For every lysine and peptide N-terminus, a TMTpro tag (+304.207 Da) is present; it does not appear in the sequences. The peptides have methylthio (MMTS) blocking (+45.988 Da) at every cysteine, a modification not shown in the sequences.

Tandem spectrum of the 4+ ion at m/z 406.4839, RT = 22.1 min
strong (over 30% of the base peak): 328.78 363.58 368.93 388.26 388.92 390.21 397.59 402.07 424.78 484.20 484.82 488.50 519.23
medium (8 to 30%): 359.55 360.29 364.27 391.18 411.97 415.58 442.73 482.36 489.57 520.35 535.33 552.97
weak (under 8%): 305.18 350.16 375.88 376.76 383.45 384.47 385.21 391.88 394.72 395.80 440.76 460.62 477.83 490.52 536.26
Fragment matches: y3+ (390.21), y4+ (519.23), y5++ (328.78), b2+ (535.33), b4++ (552.97), p-H2O++++ (402.07), y3+ isotope (391.18), y4+ isotope (520.35), b2+ isotope (536.26)
Leading candidate: TEKHESQR
P(correct): 90%
Modifications: only the fixed ones | Elemental formula: C56[13C]14H117N17[15N]4O22 | Monoisotopic mass: 1621.9033 Da | Cleavages seen: 4 of 7 | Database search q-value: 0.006 | Neutral mass: 1621.906 Da | Stretches of unproven order: T1-E2, S6-R8

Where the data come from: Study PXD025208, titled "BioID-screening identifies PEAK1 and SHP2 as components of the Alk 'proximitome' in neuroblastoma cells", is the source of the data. The sample was prepared from Homo sapiens. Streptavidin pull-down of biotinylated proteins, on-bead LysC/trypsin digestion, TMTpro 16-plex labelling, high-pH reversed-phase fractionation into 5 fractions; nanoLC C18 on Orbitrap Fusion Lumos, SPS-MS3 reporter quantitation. Sample conditions: strain: neuroblastoma cell line expressing inducible ALK-BirA*; material: cells; extract: streptavidin pull-down of biotinylated proteins. Enzyme used for proteolysis: trypsin. Instrument used: Orbitrap Fusion Lumos. Fragmentation used: CID. Expect fragment mass errors of up to 0.5 m/z.